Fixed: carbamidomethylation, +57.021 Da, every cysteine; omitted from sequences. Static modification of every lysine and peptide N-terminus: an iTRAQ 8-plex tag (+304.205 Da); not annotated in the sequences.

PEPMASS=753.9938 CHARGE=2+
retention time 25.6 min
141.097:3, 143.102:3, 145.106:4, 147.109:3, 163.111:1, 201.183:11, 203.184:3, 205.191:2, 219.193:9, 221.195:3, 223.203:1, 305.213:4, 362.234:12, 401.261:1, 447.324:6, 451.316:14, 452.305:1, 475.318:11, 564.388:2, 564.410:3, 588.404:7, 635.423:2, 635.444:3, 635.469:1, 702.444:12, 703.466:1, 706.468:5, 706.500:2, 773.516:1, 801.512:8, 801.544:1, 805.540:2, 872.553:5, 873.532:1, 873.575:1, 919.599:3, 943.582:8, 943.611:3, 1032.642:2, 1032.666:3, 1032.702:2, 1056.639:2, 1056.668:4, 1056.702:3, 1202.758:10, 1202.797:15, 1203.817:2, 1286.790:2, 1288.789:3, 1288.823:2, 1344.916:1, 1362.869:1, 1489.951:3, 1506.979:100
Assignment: GILNVAAIK
Assignment confidence: near certain
Mods: only the fixed ones | Formula: C55[13C]14H123N17[15N]2O17 | Error: -1.6 ppm | Cleavages seen: 8 of 8 | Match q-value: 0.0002 | Order not shown by the fragments: none
Assignments: whole tag (305.213), b1 (362.234), a2 (447.324), y1 (451.316), b2 (475.318), y2 (564.410), b3 (588.404), y3 (635.444), b4 (702.444), y4 (706.468), a5 (773.516), b5 (801.512), y5 (805.540), b6 (872.553), y6 (919.599), b7 (943.582), y7 (1032.666), b8 (1056.668), precursor (1506.979)

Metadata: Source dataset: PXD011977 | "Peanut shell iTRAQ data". Taxonomy: Arachis hypogaea. Experimental condition: run type: fraction series; material: shell; extract: high-pH reversed-phase peptide fraction; itraq channels: mixed treatment conditions. Proteolytic enzyme: trypsin. The measurements were made on TripleTOF 5600.